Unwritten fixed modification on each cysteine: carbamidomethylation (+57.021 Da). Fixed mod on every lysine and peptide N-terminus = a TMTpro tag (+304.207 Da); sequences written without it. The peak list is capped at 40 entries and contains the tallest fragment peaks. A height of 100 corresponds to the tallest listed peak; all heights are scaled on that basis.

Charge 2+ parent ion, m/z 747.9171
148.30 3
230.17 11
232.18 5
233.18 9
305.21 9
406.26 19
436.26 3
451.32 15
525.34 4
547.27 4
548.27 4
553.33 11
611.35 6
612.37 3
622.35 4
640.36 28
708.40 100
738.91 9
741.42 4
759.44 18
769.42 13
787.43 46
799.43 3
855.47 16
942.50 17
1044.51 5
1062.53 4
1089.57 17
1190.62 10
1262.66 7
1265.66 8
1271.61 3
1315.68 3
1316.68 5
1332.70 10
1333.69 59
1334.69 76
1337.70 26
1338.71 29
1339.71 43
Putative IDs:
#1 MLFSTCK	good
Error: -2.3 ppm
Explained intensity: 7%
Bonds covered: 4 of 6
Protein match: Peroxisomal carnitine O-octanoyltransferase (Crot, Q9DC50)
Species: Mus musculus
Neutral mass: 1493.820 Da
Residues whose order the peaks leave open: L2-F3, S4-T5
Peak labels: 305.21 (intact tag); 436.26 (b_1); 451.32 (y_1); 611.35 (y_2); 738.91 (precursor-H2O^2+); 799.43 (y_4); 1044.51 (b_6)

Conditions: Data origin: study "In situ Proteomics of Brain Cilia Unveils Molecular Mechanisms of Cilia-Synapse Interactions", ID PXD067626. This sample is of Mus musculus origin. Sample details: extract: streptavidin-enriched biotinylated proteins; fraction: fraction 11. Digestion was done with trypsin. Fragmentation type: HCD.